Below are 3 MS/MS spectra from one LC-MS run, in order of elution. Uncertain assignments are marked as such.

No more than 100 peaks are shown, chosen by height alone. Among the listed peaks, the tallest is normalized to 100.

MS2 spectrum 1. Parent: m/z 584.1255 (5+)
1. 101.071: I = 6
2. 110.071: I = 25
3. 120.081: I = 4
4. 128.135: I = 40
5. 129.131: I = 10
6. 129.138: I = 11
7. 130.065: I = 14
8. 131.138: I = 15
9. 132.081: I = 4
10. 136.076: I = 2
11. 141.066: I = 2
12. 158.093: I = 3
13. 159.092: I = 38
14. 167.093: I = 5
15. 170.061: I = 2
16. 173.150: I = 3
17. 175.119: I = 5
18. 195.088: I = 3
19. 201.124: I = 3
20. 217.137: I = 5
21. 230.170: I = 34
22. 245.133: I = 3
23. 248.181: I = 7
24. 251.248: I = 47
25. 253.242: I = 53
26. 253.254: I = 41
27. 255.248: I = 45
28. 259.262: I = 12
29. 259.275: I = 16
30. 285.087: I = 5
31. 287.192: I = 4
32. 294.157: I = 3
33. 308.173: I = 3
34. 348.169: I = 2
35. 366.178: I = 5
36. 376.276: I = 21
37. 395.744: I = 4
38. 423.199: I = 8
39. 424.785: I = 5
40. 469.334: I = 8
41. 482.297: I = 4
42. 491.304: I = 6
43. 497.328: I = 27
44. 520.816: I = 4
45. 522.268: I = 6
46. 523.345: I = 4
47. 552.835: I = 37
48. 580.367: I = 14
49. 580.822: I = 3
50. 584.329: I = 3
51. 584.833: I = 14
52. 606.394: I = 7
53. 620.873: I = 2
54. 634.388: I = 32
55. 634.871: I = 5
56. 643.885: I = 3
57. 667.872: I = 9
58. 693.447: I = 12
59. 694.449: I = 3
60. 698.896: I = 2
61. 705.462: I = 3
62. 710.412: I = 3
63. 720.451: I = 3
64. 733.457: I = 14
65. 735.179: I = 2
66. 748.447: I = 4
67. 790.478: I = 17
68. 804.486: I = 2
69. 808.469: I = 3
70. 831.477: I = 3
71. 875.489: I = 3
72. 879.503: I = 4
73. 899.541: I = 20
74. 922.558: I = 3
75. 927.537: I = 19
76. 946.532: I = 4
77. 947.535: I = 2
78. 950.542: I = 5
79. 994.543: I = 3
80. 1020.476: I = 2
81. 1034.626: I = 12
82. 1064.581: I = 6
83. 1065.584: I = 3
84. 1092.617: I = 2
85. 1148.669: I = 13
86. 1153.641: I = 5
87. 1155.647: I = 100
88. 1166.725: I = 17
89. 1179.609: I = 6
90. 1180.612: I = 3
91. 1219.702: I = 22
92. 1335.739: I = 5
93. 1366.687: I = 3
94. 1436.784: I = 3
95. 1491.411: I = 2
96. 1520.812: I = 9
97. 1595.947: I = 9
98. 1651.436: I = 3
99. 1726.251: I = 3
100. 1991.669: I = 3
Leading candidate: [TMT6plex]-GPIHVGHLDIQWDANADK[TMT6plex]DK[TMT6plex], likely
Fragment ions: b9 at 1155.647; tag reporter at 128.135; imm(W) at 159.092; whole tag at 230.170; b4 at 634.388; b3 at 497.328; imm(H) at 110.071; y7 at 1219.702; y1 at 376.276; a7 at 899.541; b7 at 927.537; b6 at 790.478; tag reporter at 131.138; b5 at 733.457; y6 at 1148.669; y5 at 1034.626; tag reporter at 129.138; tag reporter at 129.131; y8++ at 667.872; y9 at 1520.812; internal GHLD at 423.199; a3 at 469.334; a4 at 606.394; y2 at 491.304; imm(Q) at 101.071; internal GH-CO at 167.093; y3++ at 424.785; internal HLD at 366.178; b10++ at 634.871; b1 at 287.192; b8++ at 520.816; b6++ at 395.744; y4++ at 482.297; internal GH at 195.088; a5 at 705.462; internal HVG at 294.157; internal GHL at 308.173; b11++ at 698.896

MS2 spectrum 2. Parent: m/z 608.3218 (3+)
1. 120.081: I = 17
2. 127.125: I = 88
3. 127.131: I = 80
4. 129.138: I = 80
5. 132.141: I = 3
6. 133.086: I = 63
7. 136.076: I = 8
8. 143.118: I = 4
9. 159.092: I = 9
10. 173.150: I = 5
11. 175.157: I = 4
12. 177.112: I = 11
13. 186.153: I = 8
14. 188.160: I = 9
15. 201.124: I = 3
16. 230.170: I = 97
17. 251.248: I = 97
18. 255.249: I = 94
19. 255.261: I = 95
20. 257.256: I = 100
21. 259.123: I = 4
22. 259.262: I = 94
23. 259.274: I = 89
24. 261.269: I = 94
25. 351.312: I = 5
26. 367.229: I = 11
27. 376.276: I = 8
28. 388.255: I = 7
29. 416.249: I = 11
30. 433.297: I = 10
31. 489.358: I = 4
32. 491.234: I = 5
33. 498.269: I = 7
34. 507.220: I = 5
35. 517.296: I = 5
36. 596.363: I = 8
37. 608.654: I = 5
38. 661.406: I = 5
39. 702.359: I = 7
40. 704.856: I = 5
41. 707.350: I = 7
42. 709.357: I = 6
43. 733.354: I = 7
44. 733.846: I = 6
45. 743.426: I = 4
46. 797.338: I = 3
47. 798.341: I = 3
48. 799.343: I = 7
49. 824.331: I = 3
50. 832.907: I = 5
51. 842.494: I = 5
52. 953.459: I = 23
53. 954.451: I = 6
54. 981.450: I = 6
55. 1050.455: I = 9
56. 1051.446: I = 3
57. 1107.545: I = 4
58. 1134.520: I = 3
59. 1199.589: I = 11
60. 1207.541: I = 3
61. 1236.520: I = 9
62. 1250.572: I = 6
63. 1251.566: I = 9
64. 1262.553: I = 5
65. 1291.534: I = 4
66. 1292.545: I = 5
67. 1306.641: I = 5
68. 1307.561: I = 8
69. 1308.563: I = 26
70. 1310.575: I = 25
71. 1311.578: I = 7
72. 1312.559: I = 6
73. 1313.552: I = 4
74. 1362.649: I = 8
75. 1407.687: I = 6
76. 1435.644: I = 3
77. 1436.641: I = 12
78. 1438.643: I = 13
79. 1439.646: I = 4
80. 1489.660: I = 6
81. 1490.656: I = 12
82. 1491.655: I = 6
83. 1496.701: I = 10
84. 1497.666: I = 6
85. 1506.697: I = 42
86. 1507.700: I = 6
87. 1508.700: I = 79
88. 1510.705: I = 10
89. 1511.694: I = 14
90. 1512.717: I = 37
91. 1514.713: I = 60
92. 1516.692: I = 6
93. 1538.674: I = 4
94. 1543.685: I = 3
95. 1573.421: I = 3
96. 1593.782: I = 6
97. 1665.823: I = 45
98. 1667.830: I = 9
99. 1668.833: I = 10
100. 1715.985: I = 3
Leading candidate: [TMT6plex]-WTQANEVFYGK[TMT6plex] with a sodium ion in place of a proton (+21.982 Da); the site is not settled, possible
Fragment ions: whole tag at 230.170; tag reporter at 127.125; tag reporter at 129.138; tag reporter at 127.131; a6 at 953.459; imm(F) at 120.081; b1 at 416.249; y2 at 433.297; imm(W) at 159.092; y1 at 376.276; imm(Y) at 136.076; y3 at 596.363; a1 at 388.255; y10 at 1407.687; b6 at 981.450; b2 at 517.296; y5 at 842.494; y9 at 1306.641; y7 at 1107.545; y4 at 743.426

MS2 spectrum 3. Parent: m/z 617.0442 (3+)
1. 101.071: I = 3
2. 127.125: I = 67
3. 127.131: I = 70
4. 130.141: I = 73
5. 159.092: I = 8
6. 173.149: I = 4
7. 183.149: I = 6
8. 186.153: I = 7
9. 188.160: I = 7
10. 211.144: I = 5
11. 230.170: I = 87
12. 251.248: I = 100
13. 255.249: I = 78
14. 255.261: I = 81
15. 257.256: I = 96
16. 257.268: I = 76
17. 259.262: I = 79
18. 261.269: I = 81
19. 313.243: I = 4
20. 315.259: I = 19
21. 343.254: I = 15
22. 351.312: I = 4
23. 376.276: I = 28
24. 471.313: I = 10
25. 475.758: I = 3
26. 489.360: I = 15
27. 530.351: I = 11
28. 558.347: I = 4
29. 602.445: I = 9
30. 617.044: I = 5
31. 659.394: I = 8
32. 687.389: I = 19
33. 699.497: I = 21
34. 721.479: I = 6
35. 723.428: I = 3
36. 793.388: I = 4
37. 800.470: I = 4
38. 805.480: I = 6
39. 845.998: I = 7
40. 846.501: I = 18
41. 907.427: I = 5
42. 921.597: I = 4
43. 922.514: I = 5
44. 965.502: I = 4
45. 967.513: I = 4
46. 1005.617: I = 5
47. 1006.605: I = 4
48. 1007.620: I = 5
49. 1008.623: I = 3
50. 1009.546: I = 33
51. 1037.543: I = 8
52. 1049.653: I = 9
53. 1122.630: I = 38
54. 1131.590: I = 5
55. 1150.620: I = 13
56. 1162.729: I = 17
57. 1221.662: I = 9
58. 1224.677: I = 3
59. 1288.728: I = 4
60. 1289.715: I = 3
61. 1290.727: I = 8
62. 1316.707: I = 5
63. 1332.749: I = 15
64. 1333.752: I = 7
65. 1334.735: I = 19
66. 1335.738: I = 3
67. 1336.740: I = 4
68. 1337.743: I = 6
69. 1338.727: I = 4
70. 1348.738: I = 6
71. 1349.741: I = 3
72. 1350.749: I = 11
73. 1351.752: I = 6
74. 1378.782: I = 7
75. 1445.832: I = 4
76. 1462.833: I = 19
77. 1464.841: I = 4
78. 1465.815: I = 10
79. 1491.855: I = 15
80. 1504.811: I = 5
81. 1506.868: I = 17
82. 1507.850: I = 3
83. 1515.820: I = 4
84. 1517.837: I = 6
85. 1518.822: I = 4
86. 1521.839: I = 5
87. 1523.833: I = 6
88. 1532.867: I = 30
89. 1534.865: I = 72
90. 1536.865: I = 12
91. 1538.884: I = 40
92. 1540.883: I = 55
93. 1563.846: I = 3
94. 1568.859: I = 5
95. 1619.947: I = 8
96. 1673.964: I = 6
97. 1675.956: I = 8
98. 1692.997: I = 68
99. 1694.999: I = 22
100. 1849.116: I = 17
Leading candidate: no confident match

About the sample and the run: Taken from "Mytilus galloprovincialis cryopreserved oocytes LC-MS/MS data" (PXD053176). Taxonomy: Mytilus galloprovincialis. Sample conditions: material: oocytes; multiplexed conditions: seawater control, DMSO 1.5 M, ethylene glycol 1.5 M, each cryoprotectant with flash freezing or monitored slow freezing; fraction: 6. For digestion, trypsin was used. What were the spectra measured on? LTQ Orbitrap Elite.